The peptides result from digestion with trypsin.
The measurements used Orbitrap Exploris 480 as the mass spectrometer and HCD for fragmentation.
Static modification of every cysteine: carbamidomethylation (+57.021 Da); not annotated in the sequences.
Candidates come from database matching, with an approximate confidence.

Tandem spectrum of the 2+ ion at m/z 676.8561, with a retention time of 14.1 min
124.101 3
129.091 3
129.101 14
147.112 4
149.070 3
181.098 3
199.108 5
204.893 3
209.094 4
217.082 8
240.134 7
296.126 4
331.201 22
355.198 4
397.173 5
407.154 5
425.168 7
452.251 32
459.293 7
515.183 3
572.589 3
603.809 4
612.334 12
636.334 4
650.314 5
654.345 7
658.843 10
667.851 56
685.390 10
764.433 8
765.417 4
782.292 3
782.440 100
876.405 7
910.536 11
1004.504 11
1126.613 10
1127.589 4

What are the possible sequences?
#1 EPSEKPPEKPSK (confidence 99%)

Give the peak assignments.
y1 at 147.112, y3 at 331.201, y4 at 459.293, y6 at 685.390, y7 at 782.440, y8 at 910.536, y10 at 1126.613, y11++ at 612.334, b11++ at 603.809, y1-H2O at 129.101, y7-H2O at 764.433, y7-NH3 at 765.417, b2-H2O at 209.094, b3-H2O at 296.126, b4-H2O at 425.168, b6-H2O at 650.314, b8-H2O at 876.405, b9-H2O at 1004.504, a2 at 199.108, prec-H2O++ at 667.851, internal SE at 217.082, internal EKP at 355.198, internal EKPP at 452.251, internal PSEKPP at 636.334

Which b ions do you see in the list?
b11.